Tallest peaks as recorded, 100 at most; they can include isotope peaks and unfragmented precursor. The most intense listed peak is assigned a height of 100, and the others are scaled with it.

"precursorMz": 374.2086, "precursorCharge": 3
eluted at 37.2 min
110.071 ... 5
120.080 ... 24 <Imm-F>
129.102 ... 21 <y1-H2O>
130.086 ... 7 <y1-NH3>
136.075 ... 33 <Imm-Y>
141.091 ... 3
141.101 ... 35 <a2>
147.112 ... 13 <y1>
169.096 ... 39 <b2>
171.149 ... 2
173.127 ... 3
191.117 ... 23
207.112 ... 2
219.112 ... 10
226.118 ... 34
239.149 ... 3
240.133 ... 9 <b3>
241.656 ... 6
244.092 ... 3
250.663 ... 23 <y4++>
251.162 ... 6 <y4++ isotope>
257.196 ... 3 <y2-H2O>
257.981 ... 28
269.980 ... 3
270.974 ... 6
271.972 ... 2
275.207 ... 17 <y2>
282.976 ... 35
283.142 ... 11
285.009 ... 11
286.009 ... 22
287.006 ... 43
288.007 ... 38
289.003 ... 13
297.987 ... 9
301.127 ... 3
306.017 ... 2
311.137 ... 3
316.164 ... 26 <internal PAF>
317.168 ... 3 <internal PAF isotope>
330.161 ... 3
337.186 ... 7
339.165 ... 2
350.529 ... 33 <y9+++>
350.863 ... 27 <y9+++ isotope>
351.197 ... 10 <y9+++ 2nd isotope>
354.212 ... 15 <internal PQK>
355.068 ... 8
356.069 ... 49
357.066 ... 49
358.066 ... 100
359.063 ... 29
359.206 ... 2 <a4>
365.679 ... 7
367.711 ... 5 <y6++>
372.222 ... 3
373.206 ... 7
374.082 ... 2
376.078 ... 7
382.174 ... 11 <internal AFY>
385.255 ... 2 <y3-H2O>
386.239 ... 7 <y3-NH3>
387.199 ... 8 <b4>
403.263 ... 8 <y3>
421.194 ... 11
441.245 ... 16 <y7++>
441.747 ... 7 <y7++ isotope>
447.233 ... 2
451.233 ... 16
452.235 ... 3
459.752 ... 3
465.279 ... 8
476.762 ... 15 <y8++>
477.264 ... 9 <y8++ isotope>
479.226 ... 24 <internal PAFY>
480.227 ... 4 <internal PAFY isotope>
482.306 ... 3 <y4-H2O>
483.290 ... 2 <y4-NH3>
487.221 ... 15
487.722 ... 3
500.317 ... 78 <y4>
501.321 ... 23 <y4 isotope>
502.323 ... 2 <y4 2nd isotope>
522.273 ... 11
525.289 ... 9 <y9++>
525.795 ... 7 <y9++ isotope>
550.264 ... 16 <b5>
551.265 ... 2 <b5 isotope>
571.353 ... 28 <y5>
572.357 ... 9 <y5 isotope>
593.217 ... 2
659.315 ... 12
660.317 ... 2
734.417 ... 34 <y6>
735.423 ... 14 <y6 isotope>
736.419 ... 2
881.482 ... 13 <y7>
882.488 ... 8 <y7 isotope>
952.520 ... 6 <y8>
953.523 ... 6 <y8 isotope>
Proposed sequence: APAFYAPQKK
Confidence in the match: 99%
Modifications: none
Chemical formula: C54H81N13O13
Precursor mass error: -3.3 ppm
Explained intensity: 51%
Backbone bonds with an ion: 9 of 9
Source protein: Zyxin (ZYX, Q15942)
Residues: 16-25
Organism: Homo sapiens
Precursor neutral mass: 1119.604 Da

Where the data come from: Taxon: Homo sapiens. The technique used to fragment the peptides was HCD.